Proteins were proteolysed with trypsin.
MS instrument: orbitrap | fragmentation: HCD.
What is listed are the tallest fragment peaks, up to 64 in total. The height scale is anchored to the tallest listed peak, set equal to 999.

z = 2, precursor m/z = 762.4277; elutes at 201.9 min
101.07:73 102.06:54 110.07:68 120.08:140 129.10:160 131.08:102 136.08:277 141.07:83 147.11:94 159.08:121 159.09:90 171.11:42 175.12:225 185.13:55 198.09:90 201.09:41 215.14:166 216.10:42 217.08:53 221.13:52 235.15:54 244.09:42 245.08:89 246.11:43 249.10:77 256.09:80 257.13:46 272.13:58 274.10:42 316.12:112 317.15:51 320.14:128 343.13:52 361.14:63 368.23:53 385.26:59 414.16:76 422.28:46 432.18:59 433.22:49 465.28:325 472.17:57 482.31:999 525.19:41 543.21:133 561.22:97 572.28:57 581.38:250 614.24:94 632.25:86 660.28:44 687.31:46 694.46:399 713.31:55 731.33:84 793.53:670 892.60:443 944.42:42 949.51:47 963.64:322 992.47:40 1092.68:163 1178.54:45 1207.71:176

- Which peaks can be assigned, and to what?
  175.12: y1 | 385.26: y3 | 482.31: y4 | 581.38: y5 | 694.46: y6 | 793.53: y7 | 892.60: y8 | 963.64: y9 | 1092.68: y10 | 1207.71: y11 | 159.08: b2 | 216.10: b3 | 317.15: b4 | 432.18: b5 | 561.22: b6 | 632.25: b7 | 731.33: b8 | 368.23: y3-NH3 | 465.28: y4-NH3 | 141.07: b2-H2O | 198.09: b3-H2O | 414.16: b5-H2O | 543.21: b6-H2O | 614.24: b7-H2O | 713.31: b8-H2O | 131.08: a2 | 171.11: internal-AV | 201.09: internal-EA | 217.08: internal-TD | 245.08: internal-DE | 246.11: internal-SGT | 256.09: internal-GTD-H2O | 274.10: internal-GTD | 316.12: internal-DEA | 361.14: internal-SGTD | 102.06: imm(E)

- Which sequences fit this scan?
  ASGTDEAVVLVPPIR (very high, 99%)

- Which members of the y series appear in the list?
  y1, y3, y4, y5, y6, y7, y8, y9, y10 and y11.

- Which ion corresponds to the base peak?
  m/z 482.31 corresponds to y4, i.e. the last 4 residues (PPIR), charge 1+.

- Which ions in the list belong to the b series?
  b2, b3, b4, b5, b6, b7 and b8.